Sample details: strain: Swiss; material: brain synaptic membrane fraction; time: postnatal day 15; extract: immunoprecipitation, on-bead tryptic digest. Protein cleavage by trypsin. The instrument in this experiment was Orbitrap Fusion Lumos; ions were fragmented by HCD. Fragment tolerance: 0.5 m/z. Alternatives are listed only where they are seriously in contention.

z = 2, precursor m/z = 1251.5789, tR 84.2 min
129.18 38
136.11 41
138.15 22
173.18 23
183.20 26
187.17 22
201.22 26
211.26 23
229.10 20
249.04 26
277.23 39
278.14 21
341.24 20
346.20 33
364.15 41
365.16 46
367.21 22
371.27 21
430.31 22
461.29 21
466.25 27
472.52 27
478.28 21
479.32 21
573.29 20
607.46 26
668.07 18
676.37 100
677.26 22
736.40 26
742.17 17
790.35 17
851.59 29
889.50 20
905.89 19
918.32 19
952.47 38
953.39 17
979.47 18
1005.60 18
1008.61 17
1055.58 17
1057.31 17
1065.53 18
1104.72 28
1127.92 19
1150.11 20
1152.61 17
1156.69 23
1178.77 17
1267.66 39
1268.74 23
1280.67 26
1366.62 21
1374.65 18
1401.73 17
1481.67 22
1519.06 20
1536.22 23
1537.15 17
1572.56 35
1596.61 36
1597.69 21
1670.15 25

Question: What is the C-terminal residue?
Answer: Lysine (K).

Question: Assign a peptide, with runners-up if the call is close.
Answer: LYSLDSNLDDVDSLTDEEIMSK
Posterior probability: 99%

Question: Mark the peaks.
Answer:
- 365.16: y3
- 136.11: imm Y
- 364.15: b3
- 277.23: b2
- 1267.66: y11
- 129.18: y1-H2O
- 952.47: y8
- 1596.61: y14
- 346.20: b3-H2O
- 851.59: y7
- 1104.72: y20-H2O++
- 736.40: y6
- 249.04: a2
- 607.46: y5
- 1268.74: y11 isotope
- 1481.67: y13
- 1366.62: y12
- 1597.69: y14 isotope
- 461.29: y4-NH3
- 478.28: y4
- 889.50: b8-NH3
- 1065.53: y9
- 1152.61: y10
- 953.39: y8 isotope

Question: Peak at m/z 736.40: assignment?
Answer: The ion observed at m/z 736.40 is y6. It represents the last 6 residues (EEIMSK), charge 1+.

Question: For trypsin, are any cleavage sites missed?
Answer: Missed sites: 0.

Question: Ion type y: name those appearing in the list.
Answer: y3, y4, y5, y6, y7, y8, y9, y10, y11, y12, y13 and y14.

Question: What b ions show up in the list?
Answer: b2 and b3.